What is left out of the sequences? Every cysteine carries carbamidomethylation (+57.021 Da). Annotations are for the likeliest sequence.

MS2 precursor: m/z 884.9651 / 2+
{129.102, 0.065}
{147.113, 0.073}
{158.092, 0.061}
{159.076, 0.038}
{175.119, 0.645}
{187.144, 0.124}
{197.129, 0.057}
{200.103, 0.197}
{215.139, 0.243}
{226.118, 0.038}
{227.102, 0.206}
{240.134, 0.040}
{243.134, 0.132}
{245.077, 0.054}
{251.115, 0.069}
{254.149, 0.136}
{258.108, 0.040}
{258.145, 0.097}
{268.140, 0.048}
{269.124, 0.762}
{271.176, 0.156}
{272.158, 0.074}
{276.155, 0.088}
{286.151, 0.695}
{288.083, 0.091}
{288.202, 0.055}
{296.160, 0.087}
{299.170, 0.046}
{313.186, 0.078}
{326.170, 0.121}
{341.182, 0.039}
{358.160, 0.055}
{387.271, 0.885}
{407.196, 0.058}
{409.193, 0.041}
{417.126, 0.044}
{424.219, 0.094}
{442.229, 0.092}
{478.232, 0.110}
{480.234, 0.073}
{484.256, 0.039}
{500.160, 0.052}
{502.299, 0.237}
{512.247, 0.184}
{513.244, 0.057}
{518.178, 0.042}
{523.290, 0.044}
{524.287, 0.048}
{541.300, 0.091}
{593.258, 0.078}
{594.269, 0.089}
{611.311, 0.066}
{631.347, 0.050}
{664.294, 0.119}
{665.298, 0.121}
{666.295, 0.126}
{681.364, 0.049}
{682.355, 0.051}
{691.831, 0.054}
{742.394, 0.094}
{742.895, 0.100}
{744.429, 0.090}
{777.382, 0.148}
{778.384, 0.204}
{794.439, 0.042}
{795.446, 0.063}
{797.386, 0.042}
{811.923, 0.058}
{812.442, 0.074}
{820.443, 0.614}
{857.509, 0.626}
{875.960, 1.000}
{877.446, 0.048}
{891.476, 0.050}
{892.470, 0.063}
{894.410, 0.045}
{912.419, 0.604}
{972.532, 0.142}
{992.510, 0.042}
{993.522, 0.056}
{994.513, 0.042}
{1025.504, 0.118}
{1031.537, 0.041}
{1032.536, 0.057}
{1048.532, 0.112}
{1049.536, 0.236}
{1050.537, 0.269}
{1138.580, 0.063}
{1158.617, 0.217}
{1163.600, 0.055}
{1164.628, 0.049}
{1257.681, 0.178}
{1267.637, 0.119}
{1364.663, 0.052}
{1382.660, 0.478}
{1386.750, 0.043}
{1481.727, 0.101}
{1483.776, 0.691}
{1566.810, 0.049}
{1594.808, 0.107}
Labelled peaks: y1-NH3+ (158.09), y1+ (175.12), LE-CO internal (215.14), PE internal (227.10), LE internal (243.13), ED internal (245.08), b2-H2O+ (268.14), b2-NH3+ (269.12), y2-NH3+ (271.18), b2+ (286.15), y2+ (288.20), PEV internal (326.17), LED internal (358.16), y3+ (387.27), y4+ (502.30), b4+ (512.25), b5+ (611.31), y5+ (631.35), b11++ (691.83), y12++ (742.39), y12++ M+1 (742.90), y6+ (744.43), b6+ (797.39), y13-NH3++ (811.92), y13++ (820.44), y7+ (857.51), prec-H2O++ (875.96), b7-H2O+ (894.41), b7+ (912.42), y8+ (972.53), b8+ (1025.50), b9+ (1138.58), y9+ (1158.62), y10+ (1257.68), b10+ (1267.64), b11+ (1382.66), b12+ (1481.73), y12+ (1483.78), a13+ (1566.81), b13+ (1594.81)
Peptide candidates:
1) ERPEVWDILEDVIR, 99%
Modified residues: none
Precursor error: +0.1 ppm
Matched intensity: 68%
Bond coverage: 12 of 13
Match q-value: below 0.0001
From protein: DNA-directed RNA polymerase subunit beta' (rpoC, Q1D7U2)
Location: 405-418
Observed mass: 1767.916 Da
Residues whose order the peaks leave open: P3-E4

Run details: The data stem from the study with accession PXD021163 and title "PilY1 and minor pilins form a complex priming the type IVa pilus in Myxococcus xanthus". The sample was sourced from Myxococcus xanthus DK 1622. Conditions of this sample: strain: DK1622 derivative. Protein digestion was performed with trypsin. Spectra were acquired on Q Exactive.